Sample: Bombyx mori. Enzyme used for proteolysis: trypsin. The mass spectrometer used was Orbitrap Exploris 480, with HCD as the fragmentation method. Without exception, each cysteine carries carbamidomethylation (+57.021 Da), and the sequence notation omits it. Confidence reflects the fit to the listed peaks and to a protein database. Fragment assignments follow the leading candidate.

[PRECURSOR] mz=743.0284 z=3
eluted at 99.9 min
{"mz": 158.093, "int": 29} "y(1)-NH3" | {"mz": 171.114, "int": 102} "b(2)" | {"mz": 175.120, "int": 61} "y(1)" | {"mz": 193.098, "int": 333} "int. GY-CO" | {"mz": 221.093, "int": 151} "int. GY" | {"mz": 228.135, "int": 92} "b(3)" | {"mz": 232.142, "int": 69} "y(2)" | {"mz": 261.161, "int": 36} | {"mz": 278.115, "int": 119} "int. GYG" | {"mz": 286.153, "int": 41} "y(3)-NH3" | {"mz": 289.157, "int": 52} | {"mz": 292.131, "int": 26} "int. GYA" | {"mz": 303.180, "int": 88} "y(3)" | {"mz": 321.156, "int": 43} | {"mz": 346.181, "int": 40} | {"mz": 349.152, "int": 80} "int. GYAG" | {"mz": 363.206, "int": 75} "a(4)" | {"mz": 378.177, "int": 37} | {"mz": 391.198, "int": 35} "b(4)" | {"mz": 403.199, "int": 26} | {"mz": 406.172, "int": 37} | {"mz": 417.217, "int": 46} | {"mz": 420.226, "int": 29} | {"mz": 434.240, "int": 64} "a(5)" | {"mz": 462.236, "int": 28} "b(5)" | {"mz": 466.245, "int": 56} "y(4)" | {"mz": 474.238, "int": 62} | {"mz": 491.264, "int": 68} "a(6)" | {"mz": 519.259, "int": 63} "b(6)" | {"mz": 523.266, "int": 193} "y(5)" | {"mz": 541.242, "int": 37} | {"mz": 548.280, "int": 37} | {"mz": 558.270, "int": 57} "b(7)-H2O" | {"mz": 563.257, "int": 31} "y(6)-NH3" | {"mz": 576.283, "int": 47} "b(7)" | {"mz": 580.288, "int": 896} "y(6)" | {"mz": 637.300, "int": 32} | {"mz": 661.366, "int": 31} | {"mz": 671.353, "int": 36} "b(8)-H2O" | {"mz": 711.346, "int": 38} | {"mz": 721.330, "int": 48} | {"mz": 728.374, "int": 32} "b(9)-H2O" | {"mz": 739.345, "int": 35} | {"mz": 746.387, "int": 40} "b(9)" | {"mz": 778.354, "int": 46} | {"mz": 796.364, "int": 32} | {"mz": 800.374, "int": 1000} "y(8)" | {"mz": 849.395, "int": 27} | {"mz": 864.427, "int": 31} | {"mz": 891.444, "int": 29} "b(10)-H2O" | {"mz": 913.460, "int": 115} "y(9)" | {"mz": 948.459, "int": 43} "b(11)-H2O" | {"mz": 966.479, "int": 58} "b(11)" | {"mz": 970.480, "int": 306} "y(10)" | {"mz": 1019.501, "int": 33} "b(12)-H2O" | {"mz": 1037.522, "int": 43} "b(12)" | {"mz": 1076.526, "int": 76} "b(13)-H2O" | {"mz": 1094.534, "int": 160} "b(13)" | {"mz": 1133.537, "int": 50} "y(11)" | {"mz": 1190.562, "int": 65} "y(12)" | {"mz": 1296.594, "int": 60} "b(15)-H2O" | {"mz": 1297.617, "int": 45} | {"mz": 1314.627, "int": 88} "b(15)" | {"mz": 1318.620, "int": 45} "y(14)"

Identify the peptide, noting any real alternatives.
1. GIGYAGGLGYGAGYGLGYGGYAGR	99%

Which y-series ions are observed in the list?
y1, y2, y3, y4, y5, y6, y8, y9, y10, y11, y12 and y14.